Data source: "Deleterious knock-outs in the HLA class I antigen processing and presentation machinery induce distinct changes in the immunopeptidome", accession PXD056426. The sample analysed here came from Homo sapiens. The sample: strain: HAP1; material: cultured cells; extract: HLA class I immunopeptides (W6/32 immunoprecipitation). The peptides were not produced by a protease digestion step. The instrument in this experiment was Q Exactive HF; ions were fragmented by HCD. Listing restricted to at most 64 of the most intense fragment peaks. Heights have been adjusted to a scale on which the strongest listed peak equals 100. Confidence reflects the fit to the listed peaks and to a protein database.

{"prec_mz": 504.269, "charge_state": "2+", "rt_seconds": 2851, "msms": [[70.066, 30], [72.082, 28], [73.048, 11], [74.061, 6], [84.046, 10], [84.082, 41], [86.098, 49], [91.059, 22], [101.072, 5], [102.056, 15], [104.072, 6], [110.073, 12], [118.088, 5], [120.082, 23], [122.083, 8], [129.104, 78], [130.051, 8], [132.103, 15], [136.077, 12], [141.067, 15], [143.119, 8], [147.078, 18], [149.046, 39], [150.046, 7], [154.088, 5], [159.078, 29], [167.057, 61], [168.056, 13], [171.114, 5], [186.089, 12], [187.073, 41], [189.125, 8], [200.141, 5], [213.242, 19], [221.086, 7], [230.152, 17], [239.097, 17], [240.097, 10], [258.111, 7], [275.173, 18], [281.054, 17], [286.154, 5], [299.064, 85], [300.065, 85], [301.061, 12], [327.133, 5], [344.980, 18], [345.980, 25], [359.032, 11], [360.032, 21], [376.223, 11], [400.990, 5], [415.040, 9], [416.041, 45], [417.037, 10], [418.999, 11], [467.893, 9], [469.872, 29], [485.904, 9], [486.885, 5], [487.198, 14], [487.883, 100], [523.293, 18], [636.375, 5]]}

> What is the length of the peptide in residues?
A total of 9 residues.

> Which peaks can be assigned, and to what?
y1+ at 147.078, y2+ at 275.173, y3+ at 376.223, y4+ at 523.293, y5+ at 636.375, b2+ at 187.073, b3+ at 258.111, y1-NH3+ at 130.051, b3-H2O+ at 240.097, a2+ at 159.078, imm(T) at 74.061, imm(E-H2O) at 84.046, imm(K-NH3) at 84.082, imm(L/I) at 86.098, imm(Q) at 101.072, imm(E) at 102.056, imm(F) at 120.082

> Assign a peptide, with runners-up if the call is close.
GEANIFTKQ (99%)

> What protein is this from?
Serine/threonine-protein kinase RIO2 (RIOK2, Q9BVS4), residues 524 to 532.

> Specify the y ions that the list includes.
y1, y2, y3, y4 and y5.

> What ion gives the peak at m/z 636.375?
Assignment for m/z 636.375: y5+, i.e. the last 5 residues (IFTKQ), charge 1+.

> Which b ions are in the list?
b2 and b3.